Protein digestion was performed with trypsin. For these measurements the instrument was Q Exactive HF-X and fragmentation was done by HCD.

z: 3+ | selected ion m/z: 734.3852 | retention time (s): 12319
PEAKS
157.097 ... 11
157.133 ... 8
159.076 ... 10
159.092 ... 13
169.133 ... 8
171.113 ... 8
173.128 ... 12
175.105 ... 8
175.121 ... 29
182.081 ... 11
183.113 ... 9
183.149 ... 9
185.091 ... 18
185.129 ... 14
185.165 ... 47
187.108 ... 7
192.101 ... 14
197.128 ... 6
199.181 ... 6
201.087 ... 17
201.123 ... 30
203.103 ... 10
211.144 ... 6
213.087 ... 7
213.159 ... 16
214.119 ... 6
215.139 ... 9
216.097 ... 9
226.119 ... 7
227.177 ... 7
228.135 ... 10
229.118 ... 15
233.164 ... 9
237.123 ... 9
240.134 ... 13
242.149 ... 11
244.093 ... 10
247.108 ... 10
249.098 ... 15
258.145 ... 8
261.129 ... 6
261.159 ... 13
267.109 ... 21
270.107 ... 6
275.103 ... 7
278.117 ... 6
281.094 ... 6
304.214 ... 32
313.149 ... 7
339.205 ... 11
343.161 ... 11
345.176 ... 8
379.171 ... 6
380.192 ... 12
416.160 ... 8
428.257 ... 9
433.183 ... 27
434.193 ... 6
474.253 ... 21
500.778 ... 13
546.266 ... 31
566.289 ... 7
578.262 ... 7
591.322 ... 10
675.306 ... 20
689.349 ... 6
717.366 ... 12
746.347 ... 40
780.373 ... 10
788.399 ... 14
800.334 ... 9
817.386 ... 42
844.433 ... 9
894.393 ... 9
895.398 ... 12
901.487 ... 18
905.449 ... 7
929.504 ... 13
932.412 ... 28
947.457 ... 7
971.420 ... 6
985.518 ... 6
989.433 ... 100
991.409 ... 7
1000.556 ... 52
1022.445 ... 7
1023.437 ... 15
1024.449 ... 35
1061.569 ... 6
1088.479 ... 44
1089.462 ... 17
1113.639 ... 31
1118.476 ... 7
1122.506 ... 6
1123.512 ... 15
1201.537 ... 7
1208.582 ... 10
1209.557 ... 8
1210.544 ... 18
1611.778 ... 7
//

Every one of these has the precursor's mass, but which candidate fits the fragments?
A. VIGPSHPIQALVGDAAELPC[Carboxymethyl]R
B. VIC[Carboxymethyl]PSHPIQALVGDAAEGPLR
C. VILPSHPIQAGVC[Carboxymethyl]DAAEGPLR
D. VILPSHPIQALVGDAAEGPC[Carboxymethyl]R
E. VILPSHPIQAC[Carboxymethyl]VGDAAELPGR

A, peptide VIGPSHPIQALVGDAAELPC[Carboxymethyl]R. Matching the b and y ions to the spectrum gives 14 for A, 3 for B, 4 for C, 3 for D and 3 for E.

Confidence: almost certain, 99%
Assignments: y1 at 175.121; a2 at 185.165; b2 at 213.159; internal GDA at 244.093; internal VGDA at 343.161; internal GPSH at 379.171; y3-NH3 at 416.160; y3 at 433.183; b10++ at 500.778; y4 at 546.266; b6 at 591.322; y5 at 675.306; y6 at 746.347; y7 at 817.386; b9 at 929.504; y8 at 932.412; y9-H2O at 971.420; y9 at 989.433; b10 at 1000.556; b11 at 1113.639